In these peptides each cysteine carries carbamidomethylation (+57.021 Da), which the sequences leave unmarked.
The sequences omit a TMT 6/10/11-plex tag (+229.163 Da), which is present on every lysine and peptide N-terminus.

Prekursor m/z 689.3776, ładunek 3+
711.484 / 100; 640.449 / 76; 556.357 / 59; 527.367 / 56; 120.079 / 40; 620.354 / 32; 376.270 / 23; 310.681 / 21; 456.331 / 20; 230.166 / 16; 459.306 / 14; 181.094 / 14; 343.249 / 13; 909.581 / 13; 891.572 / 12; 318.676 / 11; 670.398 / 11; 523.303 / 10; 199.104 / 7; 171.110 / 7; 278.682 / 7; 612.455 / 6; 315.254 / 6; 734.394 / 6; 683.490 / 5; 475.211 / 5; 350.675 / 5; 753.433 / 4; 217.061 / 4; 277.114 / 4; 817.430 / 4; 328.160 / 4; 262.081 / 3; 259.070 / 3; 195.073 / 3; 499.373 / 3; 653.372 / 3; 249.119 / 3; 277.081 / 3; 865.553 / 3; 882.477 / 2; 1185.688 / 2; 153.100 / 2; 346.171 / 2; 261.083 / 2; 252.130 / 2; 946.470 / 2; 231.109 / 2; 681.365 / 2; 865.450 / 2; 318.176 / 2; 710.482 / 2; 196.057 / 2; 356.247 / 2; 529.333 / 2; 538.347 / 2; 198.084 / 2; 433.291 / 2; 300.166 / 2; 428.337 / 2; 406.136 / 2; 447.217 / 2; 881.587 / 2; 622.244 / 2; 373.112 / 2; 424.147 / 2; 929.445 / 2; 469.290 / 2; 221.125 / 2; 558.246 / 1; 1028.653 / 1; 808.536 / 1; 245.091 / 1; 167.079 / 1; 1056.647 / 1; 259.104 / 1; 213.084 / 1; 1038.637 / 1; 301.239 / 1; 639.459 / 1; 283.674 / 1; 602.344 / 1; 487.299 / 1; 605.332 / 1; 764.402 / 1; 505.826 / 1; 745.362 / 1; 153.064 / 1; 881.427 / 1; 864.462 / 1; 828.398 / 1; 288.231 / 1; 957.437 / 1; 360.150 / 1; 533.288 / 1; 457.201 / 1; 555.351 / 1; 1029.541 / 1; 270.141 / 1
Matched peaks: imm. F 120.079 | internal PT-CO 171.110 | internal PT-H2O 181.094 | internal PT 199.104 | internal TF-CO 221.125 | intact tag 230.166 | internal TF-H2O 231.109 | internal PM(ox) 245.091 | internal TF 249.119 | internal APT-H2O 252.130 | internal EM(ox)-H2O 259.070 | internal FE-H2O 259.104 | internal M(ox)N 262.081 | internal APT 270.141 | internal EM(ox) 277.081 | internal FE 277.114 | y_3-CH4SO++ 278.682 | y_3++ 310.681 | a_1+ 315.254 | internal PTF-H2O 328.160 | b_1+ 343.249 | internal PTF 346.171 | y_1+ 376.270 | internal FEM(ox)-H2O 406.136 | internal FEM(ox) 424.147 | a_2+ 428.337 | b_2+ 456.331 | y_2-CH4SO+ 459.306 | internal PTFE 475.211 | a_3+ 499.373 | y_2+ 523.303 | b_3+ 527.367 | y_3-CH4SO+ 556.357 | y_3-H2O+ 602.344 | a_4+ 612.455 | y_3+ 620.354 | internal PTFEM(ox) 622.244 | b_4+ 640.449 | y_4-CH4SO+ 670.398 | a_5+ 683.490 | b_5+ 711.484 | y_4+ 734.394 | b_6+ 808.536 | y_5-CH4SO+ 817.430 | y_5+ 881.427 | a_7+ 881.587 | b_7-H2O+ 891.572 | b_7+ 909.581 | y_6-CH4SO+ 946.470 | a_8+ 1028.653 | b_8-H2O+ 1038.637 | b_8+ 1056.647 | b_9+ 1185.688
Top candidate: ILALAPTFEM(ox)NPM(ox)K
How sure: very high, 99%
Modifications: oxidation on M10 and oxidation on M13; Elemental formula: C88[13C]8H158N18[15N]2O25S2; Calculated monoisotopic mass: 2065.1358 Da; Precursor error: -12.0 ppm; Explained intensity: 87%; Backbone bonds with an ion: 13 of 13; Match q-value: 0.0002; Measured neutral mass: 2065.111 Da; Residues the ladder does not order: none

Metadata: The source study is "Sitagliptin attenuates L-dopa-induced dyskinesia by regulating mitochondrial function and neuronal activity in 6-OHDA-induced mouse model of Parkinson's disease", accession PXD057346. The sample comes from Mus musculus. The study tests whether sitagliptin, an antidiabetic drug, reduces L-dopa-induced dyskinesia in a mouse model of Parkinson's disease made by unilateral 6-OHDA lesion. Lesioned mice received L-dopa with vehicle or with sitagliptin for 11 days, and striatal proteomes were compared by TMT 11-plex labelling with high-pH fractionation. Experimental condition: run type: fraction series; material: striatum; mixed conditions: vehicle + L-dopa and sitagliptin + L-dopa; fraction: fraction 03. The enzyme used for digestion was trypsin. The mass spectrometer used was Orbitrap Exploris 240, with HCD as the fragmentation method.